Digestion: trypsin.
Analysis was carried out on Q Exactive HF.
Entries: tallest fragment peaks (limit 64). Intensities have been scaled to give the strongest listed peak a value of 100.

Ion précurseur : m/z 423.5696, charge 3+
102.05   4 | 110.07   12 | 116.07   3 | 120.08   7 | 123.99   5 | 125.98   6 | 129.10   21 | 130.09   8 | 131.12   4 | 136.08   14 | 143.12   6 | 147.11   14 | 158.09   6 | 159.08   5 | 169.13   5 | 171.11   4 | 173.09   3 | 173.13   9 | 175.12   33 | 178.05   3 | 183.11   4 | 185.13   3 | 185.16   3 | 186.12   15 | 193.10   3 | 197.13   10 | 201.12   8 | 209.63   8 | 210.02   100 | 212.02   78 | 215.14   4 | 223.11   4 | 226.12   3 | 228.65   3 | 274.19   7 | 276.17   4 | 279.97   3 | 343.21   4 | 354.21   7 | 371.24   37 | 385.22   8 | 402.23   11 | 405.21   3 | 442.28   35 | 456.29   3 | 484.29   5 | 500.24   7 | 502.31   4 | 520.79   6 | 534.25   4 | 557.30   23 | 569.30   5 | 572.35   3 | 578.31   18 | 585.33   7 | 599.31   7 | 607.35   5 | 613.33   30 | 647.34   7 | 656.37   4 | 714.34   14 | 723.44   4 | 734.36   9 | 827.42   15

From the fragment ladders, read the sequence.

Precursor m/z = 423.5696, charge = 3+, neutral mass = 1267.687 Da.

We read the y series from the C-terminus, starting from water plus a proton (19.018):
y1 175.12: +156.10 = R
y2 274.19: +99.07 = V
y3 371.24: +97.05 = P
y4 442.28: +71.04 = A
y5 557.30: +115.02 = D
y6 656.37: +99.07 = V
Going from the last y ion to the whole peptide (MH+): 612.32 = a gap that this step does not resolve

Starting from a proton (1.007), the b series reads from the N-terminus:
b ion 385.22: +384.21 = a gap that this step does not resolve
b ion 484.29: +99.07 = V
b ion 613.33: +129.04 = E
b ion 827.42: +214.09 = a gap that could be D + V

Result: <gap 384.21>VEVDAPVR, incomplete where a mass is shown.

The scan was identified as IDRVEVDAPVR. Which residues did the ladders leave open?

The gap of 384.21 is IDR, calculated 384.212.
Calculated mass 1267.688 Da; observed 1267.687 Da.

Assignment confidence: confident
Fragment assignments:
102.05	E immonium
158.09	y1-NH3
175.12	y1
186.12	y3(2+)
201.12	a2
274.19	y2
354.21	y3-NH3
371.24	y3
385.22	b3
405.21	b7-H2O(2+)
442.28	y4
456.29	a4
484.29	b4
500.24	int. DRVE
520.79	y9(2+)
557.30	y5
569.30	y10-H2O(2+)
578.31	y10(2+)
585.33	a5
613.33	b5
656.37	y6
827.42	b7